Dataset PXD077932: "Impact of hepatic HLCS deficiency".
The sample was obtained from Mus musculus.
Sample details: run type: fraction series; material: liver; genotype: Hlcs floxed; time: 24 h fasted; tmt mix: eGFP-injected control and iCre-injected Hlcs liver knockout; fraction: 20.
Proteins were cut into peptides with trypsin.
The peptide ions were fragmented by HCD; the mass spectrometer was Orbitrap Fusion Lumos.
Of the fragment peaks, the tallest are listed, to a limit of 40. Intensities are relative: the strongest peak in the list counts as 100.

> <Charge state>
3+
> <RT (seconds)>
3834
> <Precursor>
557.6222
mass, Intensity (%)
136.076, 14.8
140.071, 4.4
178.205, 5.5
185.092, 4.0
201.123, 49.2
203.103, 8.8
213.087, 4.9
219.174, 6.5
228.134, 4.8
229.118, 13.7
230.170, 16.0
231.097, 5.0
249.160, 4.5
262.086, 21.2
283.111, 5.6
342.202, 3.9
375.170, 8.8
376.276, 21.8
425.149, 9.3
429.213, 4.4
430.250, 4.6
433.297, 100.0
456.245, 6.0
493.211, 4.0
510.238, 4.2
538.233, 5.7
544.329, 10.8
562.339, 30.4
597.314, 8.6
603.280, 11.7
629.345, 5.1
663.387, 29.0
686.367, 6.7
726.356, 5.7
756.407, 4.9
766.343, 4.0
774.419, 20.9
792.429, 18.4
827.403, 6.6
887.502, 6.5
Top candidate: DLLNM[+15.9949]YIETEGK[+229.1629] (0.99)
Mods: oxidation on M5 and a TMT 6/10/11-plex tag on K12
Molecular formula: C70[13C]4H120N15[15N]O25S
Monoisotopic mass: 1669.8436 Da
Backbone bonds with an ion: 10 of 11
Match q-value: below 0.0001
Taxon: Mus musculus
Fragment assignments: 433.297 is y2 | 201.123 is a2 | 562.339 is y3 | 663.387 is y4 | 376.276 is y1 | 262.086 is int(NM[+15.9949]) | 774.419 is y5-H2O | 792.429 is y5 | 230.170 is intact tag | 136.076 is Imm-Y | 229.118 is b2 | 603.280 is b5 | 544.329 is y3-H2O | 425.149 is int(NM[+15.9949]Y) | 203.103 is int(ET-CO) | 375.170 is int(LNM[+15.9949]) | 887.502 is y6-H2O | 456.245 is b4 | 538.233 is int(LNM[+15.9949]Y) | 231.097 is int(ET) | 213.087 is int(ET-H2O) | 228.134 is int(LN) | 766.343 is b6 | 342.202 is b3